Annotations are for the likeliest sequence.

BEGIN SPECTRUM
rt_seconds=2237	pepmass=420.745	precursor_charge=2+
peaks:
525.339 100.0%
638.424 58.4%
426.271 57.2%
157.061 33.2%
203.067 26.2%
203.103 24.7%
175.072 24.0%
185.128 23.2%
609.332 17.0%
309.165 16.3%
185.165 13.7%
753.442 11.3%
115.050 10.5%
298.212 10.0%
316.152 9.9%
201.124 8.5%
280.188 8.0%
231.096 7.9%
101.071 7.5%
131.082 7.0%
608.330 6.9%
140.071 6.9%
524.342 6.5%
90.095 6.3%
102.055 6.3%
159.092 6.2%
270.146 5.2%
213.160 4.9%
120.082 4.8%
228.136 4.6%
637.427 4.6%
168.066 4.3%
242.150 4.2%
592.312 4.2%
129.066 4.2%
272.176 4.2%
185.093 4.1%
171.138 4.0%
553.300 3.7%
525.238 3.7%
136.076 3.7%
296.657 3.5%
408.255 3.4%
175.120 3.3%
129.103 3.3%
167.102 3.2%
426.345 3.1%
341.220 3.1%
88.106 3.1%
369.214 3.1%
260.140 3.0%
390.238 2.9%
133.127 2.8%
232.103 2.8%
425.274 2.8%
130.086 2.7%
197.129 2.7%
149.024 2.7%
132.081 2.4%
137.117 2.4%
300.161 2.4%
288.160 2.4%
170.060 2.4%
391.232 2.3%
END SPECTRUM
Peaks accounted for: 525.339 y4; 638.424 y5; 426.271 y3; 203.067 b2; 175.072 a2; 185.128 y1; 185.165 internal IV-CO; 298.212 y2; 316.152 b3; 101.071 Imm-Q; 213.160 internal IV; 228.136 internal VQ; 242.150 internal QL; 341.220 internal IVQ
Proposed peptide: SDIVQLR[+10.0083] (99%)
Modified residues: a heavy SILAC label on R7
Molecular formula: C29[13C]6H63N7[15N]4O12
Theoretical neutral mass: 839.4740 Da
Share of listed intensity explained: 54%
Cleavages seen: 5 of 6
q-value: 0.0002
Organism: Homo sapiens
Observed mass: 839.475 Da

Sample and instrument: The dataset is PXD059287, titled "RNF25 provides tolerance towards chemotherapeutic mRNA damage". The sample originates from Homo sapiens. SILAC HAP1 lysates (RIPA, 500 mM NaCl, sonication) pooled 1:1:1, acetone precipitated, trypsin digested; diGly antibody or TiO2 enrichment, SCX fractionation, StageTips; nanoLC C18 55 cm, DDA top15 HCD on Orbitrap. Recorded for this sample: strain: HAP1; material: cells; dose: 5 µM; time: 4 hours; extract: diGly (ubiquitin remnant) peptide enrichment. The protease used was trypsin. For these measurements the instrument was Q Exactive Plus and fragmentation was done by HCD.